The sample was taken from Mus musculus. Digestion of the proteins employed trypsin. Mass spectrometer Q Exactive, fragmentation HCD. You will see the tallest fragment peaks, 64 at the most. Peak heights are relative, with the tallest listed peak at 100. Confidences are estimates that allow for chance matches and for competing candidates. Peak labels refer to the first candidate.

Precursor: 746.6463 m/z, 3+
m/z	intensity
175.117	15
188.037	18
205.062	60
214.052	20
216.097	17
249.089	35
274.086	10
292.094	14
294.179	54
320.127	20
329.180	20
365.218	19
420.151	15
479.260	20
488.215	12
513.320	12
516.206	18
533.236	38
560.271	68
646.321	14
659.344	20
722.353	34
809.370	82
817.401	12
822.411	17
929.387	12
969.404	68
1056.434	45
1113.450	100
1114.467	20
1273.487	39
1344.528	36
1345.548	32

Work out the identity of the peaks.
y2 (294.179), y3 (365.218), y4 (479.260), y6 (722.353), y7 (809.370), y8 (969.404), y9 (1056.434), y10 (1113.450), y11 (1273.487), y12 (1344.528), b2 (205.062), b3 (292.094), b4 (420.151), b5 (533.236), b6 (646.321), b3-H2O (274.086), b5-NH3 (516.206), internal SQ (216.097), internal TM(ox) (249.089), internal TM(ox)A (320.127), internal SQL (329.180)

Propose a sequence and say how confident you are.
1) GM(ox)SQLITM(ox)AC(cam)GSC(cam)SNENAFK, confident

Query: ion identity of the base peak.
You are looking at y10 at m/z 1113.450, which corresponds to the last 10 residues (GSCSNENAFK), charge 1+.

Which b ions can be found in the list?
b2, b3, b4, b5 and b6.

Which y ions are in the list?
y2, y3, y4, y6, y7, y8, y9, y10, y11 and y12.

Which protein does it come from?
4-aminobutyrate aminotransferase, mitochondrial (Abat, P61922), residues 154 to 173.